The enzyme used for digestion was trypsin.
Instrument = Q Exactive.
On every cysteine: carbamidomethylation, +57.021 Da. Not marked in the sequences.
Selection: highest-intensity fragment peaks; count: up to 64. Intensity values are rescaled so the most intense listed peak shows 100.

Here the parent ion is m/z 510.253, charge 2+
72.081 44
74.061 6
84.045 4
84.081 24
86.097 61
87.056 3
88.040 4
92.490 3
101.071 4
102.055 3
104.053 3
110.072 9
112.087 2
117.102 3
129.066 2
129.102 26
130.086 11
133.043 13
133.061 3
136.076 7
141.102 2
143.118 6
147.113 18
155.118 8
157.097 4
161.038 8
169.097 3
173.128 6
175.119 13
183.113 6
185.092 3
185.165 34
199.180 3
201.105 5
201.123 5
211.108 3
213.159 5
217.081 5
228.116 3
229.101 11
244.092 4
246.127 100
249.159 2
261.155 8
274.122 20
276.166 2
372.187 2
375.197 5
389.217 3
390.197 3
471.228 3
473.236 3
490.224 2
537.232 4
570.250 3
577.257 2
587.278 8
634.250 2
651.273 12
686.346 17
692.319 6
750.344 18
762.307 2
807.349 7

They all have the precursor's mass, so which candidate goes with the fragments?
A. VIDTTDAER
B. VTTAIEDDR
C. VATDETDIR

A. b and y ions matched: 6 for A, 2 for B and 1 for C.

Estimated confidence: 0.98
Peak identities: y1 at 175.119 | y3 at 375.197 | y4 at 490.224 | y6 at 692.319 | y7 at 807.349 | b2 at 213.159 | a2 at 185.165 | imm V at 72.081 | imm T at 74.061 | imm E-H2O at 84.045 | imm L/I at 86.097 | imm D at 88.040 | imm E at 102.055 | imm R-NH3 at 112.087